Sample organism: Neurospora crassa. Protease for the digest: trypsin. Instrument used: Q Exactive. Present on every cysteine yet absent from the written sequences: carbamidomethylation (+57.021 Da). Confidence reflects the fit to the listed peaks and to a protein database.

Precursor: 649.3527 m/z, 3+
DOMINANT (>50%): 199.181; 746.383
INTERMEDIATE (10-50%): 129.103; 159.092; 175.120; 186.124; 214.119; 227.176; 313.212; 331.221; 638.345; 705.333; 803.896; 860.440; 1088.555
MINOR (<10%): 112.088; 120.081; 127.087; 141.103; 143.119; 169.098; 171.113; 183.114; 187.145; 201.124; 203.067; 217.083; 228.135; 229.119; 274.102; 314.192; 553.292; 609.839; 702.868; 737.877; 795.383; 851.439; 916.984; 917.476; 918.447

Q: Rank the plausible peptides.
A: LLLDSEGLGLNVFEDRR, 0.99

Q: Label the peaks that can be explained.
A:
- 112.088: immonium R-NH3
- 120.081: immonium F
- 143.119: int. GL-CO
- 171.113: int. GL
- 175.120: y1
- 186.124: int. NV-CO
- 199.181: a2
- 201.124: int. LD-CO
- 203.067: int. DS
- 214.119: int. NV
- 217.083: int. SE
- 227.176: b2
- 228.135: int. LN
- 229.119: int. LD
- 274.102: int. SEG
- 313.212: y2-H2O
- 314.192: y2-NH3
- 331.221: y2
- 553.292: y9++
- 609.839: y10++
- 638.345: y11++
- 702.868: y12++
- 705.333: y5-NH3
- 737.877: y13-NH3++
- 746.383: y13++
- 795.383: y14-NH3++
- 803.896: y14++
- 851.439: y15-H2O++
- 860.440: y15++
- 916.984: y16++
- 918.447: y7-NH3
- 1088.555: y9-NH3